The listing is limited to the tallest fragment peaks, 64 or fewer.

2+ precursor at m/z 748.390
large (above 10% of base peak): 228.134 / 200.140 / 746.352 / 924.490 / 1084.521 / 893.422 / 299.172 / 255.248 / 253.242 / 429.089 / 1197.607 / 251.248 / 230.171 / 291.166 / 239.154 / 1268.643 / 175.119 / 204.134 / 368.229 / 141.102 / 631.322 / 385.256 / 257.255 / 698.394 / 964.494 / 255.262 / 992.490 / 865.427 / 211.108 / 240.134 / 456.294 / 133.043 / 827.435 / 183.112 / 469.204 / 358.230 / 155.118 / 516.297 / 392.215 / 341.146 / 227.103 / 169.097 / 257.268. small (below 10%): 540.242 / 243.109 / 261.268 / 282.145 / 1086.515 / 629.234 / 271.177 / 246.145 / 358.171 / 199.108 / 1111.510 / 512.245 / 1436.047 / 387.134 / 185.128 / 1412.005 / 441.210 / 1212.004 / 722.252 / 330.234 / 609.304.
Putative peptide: NLALC[Carbamidomethyl]PENQAPIR (very high, 99%)
Monoisotopic mass: 1494.7613 Da
Share of listed intensity explained: 52%
Cleavages seen: 9 of 12
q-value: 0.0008
From protein: Junction plakoglobin a (A0A3Q2EG32)
Position in protein: 496-508
Neutral mass: 1494.765 Da
Peak assignments: 175.12 -> y1; 385.26 -> y3; 456.29 -> y4; 698.39 -> y6; 827.44 -> y7; 924.49 -> y8; 1084.52 -> y9; 1197.61 -> y10; 1268.64 -> y11; 228.13 -> b2; 299.17 -> b3; 1111.51 -> b10; 368.23 -> y3-17; 211.11 -> b2-17; 282.15 -> b3-17; 200.14 -> a2; 271.18 -> a3; 141.10 -> internal-AP-28; 169.10 -> internal-AP; 185.13 -> internal-LA; 199.11 -> internal-PE-28; 227.10 -> internal-PE; 243.11 -> internal-NQ; 341.15 -> internal-PEN; 387.13 -> internal-C[Carbamidomethyl]PE; 469.20 -> internal-PENQ; 540.24 -> internal-PENQA; 133.04 -> imm. C(cam)

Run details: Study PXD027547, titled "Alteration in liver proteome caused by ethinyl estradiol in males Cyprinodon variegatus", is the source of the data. Organism(s): Cyprinodon variegatus. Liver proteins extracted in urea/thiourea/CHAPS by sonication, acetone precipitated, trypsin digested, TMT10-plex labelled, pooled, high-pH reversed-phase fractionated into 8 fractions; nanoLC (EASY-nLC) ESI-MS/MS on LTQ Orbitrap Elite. Sample conditions: run type: fraction series; material: liver; sex: male; TMT mix: 5 ethinyl estradiol 100 ng/L pools and 5 solvent control (DMSO) pools; time: 7 days exposure. Proteins were proteolysed with trypsin. MS used: LTQ Orbitrap Elite.